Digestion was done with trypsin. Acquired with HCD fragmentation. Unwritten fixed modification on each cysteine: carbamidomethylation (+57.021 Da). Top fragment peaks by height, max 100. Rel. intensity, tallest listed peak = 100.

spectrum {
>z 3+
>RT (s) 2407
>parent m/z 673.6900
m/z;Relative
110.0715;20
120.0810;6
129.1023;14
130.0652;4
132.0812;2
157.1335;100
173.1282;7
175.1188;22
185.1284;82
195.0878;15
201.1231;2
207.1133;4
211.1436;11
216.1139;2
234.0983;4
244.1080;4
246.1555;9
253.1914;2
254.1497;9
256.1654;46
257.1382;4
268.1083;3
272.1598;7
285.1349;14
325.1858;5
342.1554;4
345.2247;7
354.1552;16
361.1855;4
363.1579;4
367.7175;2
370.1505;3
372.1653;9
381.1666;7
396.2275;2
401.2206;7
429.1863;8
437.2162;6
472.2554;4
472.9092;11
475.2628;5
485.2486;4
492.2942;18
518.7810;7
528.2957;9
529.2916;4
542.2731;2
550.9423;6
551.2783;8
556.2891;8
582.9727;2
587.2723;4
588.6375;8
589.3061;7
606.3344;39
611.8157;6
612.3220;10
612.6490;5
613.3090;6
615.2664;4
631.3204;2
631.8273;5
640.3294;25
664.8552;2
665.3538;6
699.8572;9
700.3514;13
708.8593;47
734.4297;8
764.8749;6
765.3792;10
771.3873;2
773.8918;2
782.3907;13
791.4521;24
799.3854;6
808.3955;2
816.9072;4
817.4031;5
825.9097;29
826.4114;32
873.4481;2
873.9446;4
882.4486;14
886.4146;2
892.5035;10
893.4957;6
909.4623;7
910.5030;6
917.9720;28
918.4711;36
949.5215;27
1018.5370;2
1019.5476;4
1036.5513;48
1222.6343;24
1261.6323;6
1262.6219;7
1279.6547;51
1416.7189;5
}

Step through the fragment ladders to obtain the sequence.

The precursor sits at m/z 673.6900 with charge 3+, so the neutral mass is 2018.048 Da.

y ions read from the C-terminal end; the starting point is water plus a proton (19.018):
y1 175.1188: +156.1010 = R
y2 246.1555: +71.0367 = A
y3 345.2247: +99.0692 = V
y4 492.2942: +147.0695 = F
y5 606.3344: +114.0402 = N
y6 734.4297: +128.0953 = K
y7 791.4521: +57.0224 = G
y8 892.5035: +101.0514 = T
y9 949.5215: +57.0180 = G
y10 1036.5513: +87.0298 = S
y11 1222.6343: +186.0830 = W
y12 1279.6547: +57.0204 = G
y13 1416.7189: +137.0642 = H
From the last y ion to the whole peptide (MH+): 602.34 = an open gap

b series read N-terminus first; origin at a proton (1.007):
b2 185.1284: +184.1211 = tentatively A + L/I, order unknown
b3 256.1654: +71.0370 = A

Joining the ladders at b 256.1654 and y 1416.7189: 347.18 = an open gap

That gives [gap 184.1211]A[gap 347.18]HGWSGTGKNFVAR; these steps do not settle the rest.

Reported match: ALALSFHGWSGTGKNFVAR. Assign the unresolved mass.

184.1211 = AL (calculated 184.121)
347.18 = LSF (calculated 347.185)
The peptide's calculated mass is 2018.049 Da.

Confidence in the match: very strong, 99%
Peak labels: 110.0715 -> Imm-H, 120.0810 -> Imm-F, 157.1335 -> a2, 173.1282 -> internal LS-CO, 175.1188 -> y1, 185.1284 -> b2, 195.0878 -> internal HG, 201.1231 -> internal LS, 216.1139 -> internal GW-CO, 244.1080 -> internal GW, 246.1555 -> y2, 254.1497 -> internal ALS-H2O, 256.1654 -> b3, 257.1382 -> internal FH-CO, 272.1598 -> internal ALS, 285.1349 -> internal FH, 342.1554 -> internal FHG, 345.2247 -> y3, 354.1552 -> internal SFH-H2O, 361.1855 -> internal NFV, 367.7175 -> y6^2+, 372.1653 -> internal SFH, 381.1666 -> internal HGW, 396.2275 -> y7^2+, 429.1863 -> internal SFHG, 475.2628 -> y9^2+, 485.2486 -> internal LSFH, 492.2942 -> y4, 518.7810 -> y10^2+, 588.6375 -> y16^3+, 589.3061 -> y5-NH3, 606.3344 -> y5, 611.8157 -> y11^2+, 631.3204 -> y12-H2O^2+, 640.3294 -> y12^2+, 699.8572 -> y13-H2O^2+, 700.3514 -> y13-NH3^2+, 708.8593 -> y13^2+, 734.4297 -> y6, 782.3907 -> y14^2+, 791.4521 -> y7, 816.9072 -> y15-H2O^2+, 817.4031 -> y15-NH3^2+, 825.9097 -> y15^2+, 826.4114 -> y15^2+ 13C, 873.4481 -> y16-H2O^2+, 873.9446 -> y16-NH3^2+, 882.4486 -> y16^2+, 892.5035 -> y8, 909.4623 -> y17-NH3^2+, 917.9720 -> y17^2+, 918.4711 -> y17^2+ 13C, 949.5215 -> y9, 1018.5370 -> y10-H2O, 1036.5513 -> y10, 1222.6343 -> y11, 1261.6323 -> y12-H2O, 1262.6219 -> y12-NH3, 1279.6547 -> y12, 1416.7189 -> y13